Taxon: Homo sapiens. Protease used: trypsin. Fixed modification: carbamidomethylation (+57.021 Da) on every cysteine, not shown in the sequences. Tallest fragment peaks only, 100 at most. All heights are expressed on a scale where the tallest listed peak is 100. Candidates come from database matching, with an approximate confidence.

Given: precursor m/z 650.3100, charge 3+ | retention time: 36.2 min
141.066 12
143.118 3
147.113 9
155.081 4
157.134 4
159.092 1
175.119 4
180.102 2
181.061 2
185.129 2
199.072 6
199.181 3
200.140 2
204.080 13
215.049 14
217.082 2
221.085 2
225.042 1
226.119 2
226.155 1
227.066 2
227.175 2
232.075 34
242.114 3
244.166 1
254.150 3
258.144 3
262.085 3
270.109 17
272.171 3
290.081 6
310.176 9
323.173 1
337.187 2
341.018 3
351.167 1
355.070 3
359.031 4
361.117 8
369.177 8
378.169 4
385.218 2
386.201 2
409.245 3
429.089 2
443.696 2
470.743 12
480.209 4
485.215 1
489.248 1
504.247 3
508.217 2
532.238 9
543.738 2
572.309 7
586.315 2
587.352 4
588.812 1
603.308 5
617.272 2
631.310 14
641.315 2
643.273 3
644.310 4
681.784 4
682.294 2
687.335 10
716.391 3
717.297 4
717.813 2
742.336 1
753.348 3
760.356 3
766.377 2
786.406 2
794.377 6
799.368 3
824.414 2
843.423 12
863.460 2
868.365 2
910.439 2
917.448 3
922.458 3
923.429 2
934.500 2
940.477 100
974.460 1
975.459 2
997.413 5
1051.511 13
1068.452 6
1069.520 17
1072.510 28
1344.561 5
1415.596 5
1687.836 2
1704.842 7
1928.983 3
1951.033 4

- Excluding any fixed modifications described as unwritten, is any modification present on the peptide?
  No modification to report.

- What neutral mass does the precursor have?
  It is 1947.908 Da, since (m/z − 1.00728) × 3 gives that value.

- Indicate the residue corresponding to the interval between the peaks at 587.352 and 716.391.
  Observed difference: 129.039. Matching residue: glutamate (E). Residue mass: 129.043.

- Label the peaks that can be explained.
  147.113 (y1 +K); 587.352 (y5); 716.391 (y6 +E); 863.460 (y7 +F); 934.500 (y8 +A); 644.310 (y11++ +HSE); 824.414 (y14++ +GFR); 1704.842 (y15 +G); 910.439 (y16++ +D); 443.696 (b8++); 508.217 (b9++ +E); 543.738 (b10++ +A); 617.272 (b11++ +F); 681.784 (b12++ +E); 717.297 (b13++ +A); 258.144 (y2-NH3); 385.218 (y3-H2O); 386.201 (y3-NH3); 1687.836 (y15-NH3); 227.066 (b2-H2O); 868.365 (b8-H2O); 997.413 (b9-H2O); 1068.452 (b10-H2O); 1344.561 (b12-H2O); 1415.596 (b13-H2O); 217.082 (a2)

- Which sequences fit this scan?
  EDGGFRHSEAFEALQQK, probability 99%
Apparently also in the isolation window: ACEPGVDYVYK [z=2] - 232.075 (b2); 310.176 (y2); 361.117 (b3); 409.245 (y3); 572.309 (y4); 687.335 (y5); 786.406 (y6); 843.423 (y7); 940.477 (y8); 1069.520 (y9)